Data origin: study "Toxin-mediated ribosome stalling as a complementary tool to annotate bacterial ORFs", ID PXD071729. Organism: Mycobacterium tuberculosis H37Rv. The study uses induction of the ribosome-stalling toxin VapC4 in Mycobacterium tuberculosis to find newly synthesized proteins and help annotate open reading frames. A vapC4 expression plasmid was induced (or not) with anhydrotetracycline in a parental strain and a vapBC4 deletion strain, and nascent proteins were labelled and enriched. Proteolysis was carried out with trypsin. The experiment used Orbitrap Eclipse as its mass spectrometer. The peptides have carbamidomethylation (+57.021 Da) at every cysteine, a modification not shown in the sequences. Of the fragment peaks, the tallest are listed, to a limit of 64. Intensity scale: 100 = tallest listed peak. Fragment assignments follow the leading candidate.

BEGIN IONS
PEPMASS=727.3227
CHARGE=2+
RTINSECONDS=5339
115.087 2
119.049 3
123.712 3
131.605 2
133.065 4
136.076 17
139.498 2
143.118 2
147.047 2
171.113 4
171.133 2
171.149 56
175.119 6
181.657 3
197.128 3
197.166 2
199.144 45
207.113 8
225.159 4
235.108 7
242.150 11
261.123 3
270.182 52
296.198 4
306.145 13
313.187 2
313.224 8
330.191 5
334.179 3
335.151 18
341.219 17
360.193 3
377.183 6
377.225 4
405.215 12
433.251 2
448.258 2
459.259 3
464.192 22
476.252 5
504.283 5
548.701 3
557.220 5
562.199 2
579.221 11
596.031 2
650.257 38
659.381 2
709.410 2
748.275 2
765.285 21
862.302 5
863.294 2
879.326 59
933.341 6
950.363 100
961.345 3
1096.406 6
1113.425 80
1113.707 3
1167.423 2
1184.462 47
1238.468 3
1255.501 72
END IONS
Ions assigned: immonium Y = 136.076 | internal VA-28 = 143.118 | internal VA = 171.113 | a2 = 171.149 | y1 = 175.119 | b2 = 199.144 | internal AY-28 = 207.113 | internal AY = 235.108 | internal VAA = 242.150 | b3 = 270.182 | internal AAY = 306.145 | a4 = 313.224 | y2 = 335.151 | b4 = 341.219 | internal AAYA = 377.183 | internal VAAY = 405.215 | y3 = 464.192 | b5 = 504.283 | y9-17^2 = 548.701 | y9^2 = 557.220 | y4-17 = 562.199 | y4 = 579.221 | y5 = 650.257 | y6 = 765.285 | y7-17 = 862.302 | y7 = 879.326 | y8-17 = 933.341 | y8 = 950.363 | y9-17 = 1096.406 | y9 = 1113.425 | y10 = 1184.462 | y11-17 = 1238.468 | y11 = 1255.501
Sequences that fit:
1) VVAAYANDADECR 0.99
Modified residues: only the fixed ones
Chemical formula: C59H92N18O23S
Mass error: +0.3 ppm
Intensity explained: 90%
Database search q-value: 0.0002
From protein: Uncharacterized protein (Rv3489, I6YC91)
Position in protein: 27-39
Organism: Mycobacterium tuberculosis
Measured neutral mass: 1452.631 Da
Stretches of unproven order: none